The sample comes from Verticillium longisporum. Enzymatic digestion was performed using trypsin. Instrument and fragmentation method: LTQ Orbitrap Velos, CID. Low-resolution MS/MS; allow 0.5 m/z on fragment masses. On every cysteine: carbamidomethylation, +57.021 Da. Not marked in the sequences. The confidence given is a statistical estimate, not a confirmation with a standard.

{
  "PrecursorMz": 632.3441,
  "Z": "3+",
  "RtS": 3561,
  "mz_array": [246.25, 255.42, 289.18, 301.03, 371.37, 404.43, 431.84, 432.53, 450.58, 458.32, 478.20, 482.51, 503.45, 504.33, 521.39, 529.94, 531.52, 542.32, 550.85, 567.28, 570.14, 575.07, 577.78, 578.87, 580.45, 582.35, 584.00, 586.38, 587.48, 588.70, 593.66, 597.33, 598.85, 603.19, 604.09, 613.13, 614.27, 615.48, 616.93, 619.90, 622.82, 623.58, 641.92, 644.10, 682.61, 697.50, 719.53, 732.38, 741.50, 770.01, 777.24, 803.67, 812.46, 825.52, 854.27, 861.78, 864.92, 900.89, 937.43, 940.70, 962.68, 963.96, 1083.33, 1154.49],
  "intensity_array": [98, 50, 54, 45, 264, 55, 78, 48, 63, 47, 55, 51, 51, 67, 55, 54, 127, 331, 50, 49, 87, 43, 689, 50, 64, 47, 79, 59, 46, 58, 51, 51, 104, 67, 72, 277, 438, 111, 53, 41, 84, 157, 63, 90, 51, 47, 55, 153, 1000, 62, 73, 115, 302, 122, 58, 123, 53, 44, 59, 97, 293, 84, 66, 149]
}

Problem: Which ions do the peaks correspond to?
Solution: y2 (246.25) | y6²⁺ or b7²⁺ (371.37) | b4 (458.32) | b9²⁺ (478.20) | y10²⁺ (521.39) | y4 (531.52) | b11²⁺ (542.32) | y11²⁺ or b12²⁺ (577.78) | b6 or y5 (644.10) | y14²⁺ (719.53) | b15²⁺ (732.38) | y6 (741.50) | y15-H2O²⁺ (803.67) | y7 (812.46) | b16²⁺ (825.52) | y16²⁺ (861.78) | b9-H2O (937.43) | y9 (940.70) | b12 or y11 (1154.49)

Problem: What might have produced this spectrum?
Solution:
1. TAVWADPITGAAPLVWAR - 0.99

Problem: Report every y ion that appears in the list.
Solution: y2, y4, y6, y7, y9, y10, y14 and y16.

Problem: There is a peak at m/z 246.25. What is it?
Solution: The peak at m/z 246.25 belongs to y2, i.e. the last 2 residues (AR), charge 1+.

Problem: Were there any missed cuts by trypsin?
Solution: Missed cleavages: none.

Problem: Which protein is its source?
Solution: mRNA 5'-phosphatase (BN1723_001339, A0A0G4NNL9), residues 892 to 909; number of other genes with the same peptide: 1.